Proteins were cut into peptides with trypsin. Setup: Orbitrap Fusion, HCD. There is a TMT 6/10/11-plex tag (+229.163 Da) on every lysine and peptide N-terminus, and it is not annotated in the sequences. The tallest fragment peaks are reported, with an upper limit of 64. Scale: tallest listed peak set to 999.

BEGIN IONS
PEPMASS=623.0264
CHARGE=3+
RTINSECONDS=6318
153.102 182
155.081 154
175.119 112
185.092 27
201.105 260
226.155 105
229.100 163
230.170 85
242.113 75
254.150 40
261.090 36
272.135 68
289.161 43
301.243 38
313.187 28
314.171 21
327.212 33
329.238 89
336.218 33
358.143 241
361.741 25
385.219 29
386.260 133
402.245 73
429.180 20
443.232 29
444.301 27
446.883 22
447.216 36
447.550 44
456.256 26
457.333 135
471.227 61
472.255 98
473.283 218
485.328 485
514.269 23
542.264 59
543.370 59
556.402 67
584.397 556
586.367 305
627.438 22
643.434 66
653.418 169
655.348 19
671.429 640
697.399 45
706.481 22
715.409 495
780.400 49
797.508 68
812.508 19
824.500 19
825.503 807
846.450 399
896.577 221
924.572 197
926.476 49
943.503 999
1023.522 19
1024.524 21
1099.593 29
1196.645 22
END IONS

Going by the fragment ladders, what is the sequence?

Precursor neutral mass is 1866.057 Da (m/z 623.0264, charge state 3+).

y ions, from the C-terminus, starting at water plus a proton (19.018):
y1 175.119: +156.101 = R
y2 289.161: +114.042 = N
y3 402.245: +113.084 = L/I
y4 473.283: +71.038 = A
y5 586.367: +113.084 = L/I
y6 715.409: +129.042 = E
y7 846.450: +131.041 = M
y8 943.503: +97.053 = P
y? 1099.593: +156.090 = tentatively R, or G + V, order unknown
y? 1196.645: +97.052 = P
Interval from the last y ion to the full peptide (MH+): 670.42 = unidentified residues

We read the b series from the N-terminus, starting from a proton (1.007):
b1 329.238: +328.231 = V with the terminal +229.16
b2 386.260: +57.022 = G
b3 485.328: +99.068 = V
b4 584.397: +99.069 = V
b5 671.429: +87.032 = S
b7 825.503: +154.074 = tentatively G + P, order unknown
b8 924.572: +99.069 = V

b 825.503 plus y 1099.593 differs from the neutral mass plus two protons by 57.02 = G

Result: VGVVSPGVPMEIALNR, 1866.060 Da (calculated). These steps cannot tell L from I.

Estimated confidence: near certain
Explained peaks: 175.119 = y1; 289.161 = y2; 402.245 = y3; 473.283 = y4; 586.367 = y5; 715.409 = y6; 846.450 = y7; 943.503 = y8; 472.255 = y8^2; 1099.593 = y10; 1196.645 = y11; 329.238 = b1; 386.260 = b2; 485.328 = b3; 584.397 = b4; 671.429 = b5; 825.503 = b7; 924.572 = b8; 272.135 = y2-NH3; 385.219 = y3-NH3; 456.256 = y4-NH3; 697.399 = y6-H2O; 926.476 = y8-NH3; 653.418 = b5-H2O; 301.243 = a1; 457.333 = a3; 556.402 = a4; 643.434 = a5; 797.508 = a7; 896.577 = a8; 155.081 = PG internal; 185.092 = SP internal; 201.105 = PM-CO internal; 229.100 = PM internal; 242.113 = SPG internal; 254.150 = PGV internal; 261.090 = ME internal; 314.171 = EIA internal; 358.143 = PME internal; 471.227 = PMEI internal; 542.264 = PMEIA internal; 655.348 = PMEIAL internal; 230.170 = whole tag